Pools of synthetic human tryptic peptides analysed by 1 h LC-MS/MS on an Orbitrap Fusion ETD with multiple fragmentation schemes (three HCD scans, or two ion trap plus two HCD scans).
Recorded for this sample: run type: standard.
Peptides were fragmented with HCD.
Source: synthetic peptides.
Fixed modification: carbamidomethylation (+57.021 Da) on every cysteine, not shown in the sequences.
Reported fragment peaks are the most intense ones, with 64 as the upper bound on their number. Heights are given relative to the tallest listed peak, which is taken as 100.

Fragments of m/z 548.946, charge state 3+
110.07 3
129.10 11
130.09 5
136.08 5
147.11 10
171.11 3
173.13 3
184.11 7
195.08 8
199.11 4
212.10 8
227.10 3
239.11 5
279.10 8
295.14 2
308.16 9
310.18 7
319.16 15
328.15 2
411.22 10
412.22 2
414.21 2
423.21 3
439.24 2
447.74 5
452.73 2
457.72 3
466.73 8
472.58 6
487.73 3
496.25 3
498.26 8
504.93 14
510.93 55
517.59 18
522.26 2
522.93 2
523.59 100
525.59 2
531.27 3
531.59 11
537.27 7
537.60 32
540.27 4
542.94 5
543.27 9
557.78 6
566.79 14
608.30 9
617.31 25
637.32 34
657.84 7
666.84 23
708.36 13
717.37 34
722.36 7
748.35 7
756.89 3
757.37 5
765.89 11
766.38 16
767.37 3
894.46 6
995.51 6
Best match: NPTVTHTKEPETYK
Reliability: 99%
Modified residues: none
Bonds covered: 12 of 13
Residues whose order the peaks leave open: K8-E9
Marked peaks: 110.07 Imm-H | 129.10 y1-H2O | 130.09 y1-NH3 | 136.08 Imm-Y | 147.11 y1 | 171.11 PT-CO internal | 184.11 a2 | 195.08 b2-NH3 | 199.11 PT internal | 212.10 b2 | 227.10 EP internal | 239.11 TH internal | 295.14 b3-H2O | 310.18 y2 | 319.16 y5^2 | 328.15 PET internal | 411.22 y3 | 412.22 b4 | 447.74 y7^2 | 496.25 b9-NH3^2 | 498.26 y8^2 | 510.93 y13^3 | 522.26 y4-H2O | 540.27 y4 | 542.94 parent-H2O^3 | 543.27 parent-NH3^3 | 557.78 y9-H2O^2 | 566.79 y9^2 | 608.30 y10-H2O^2 | 617.31 y10^2 | 637.32 y5 | 657.84 y11-H2O^2 | 666.84 y11^2 | 708.36 y12-H2O^2 | 717.37 y12^2 | 748.35 y6-H2O | 756.89 y13-H2O^2 | 765.89 y13^2 | 894.46 y7 | 995.51 y8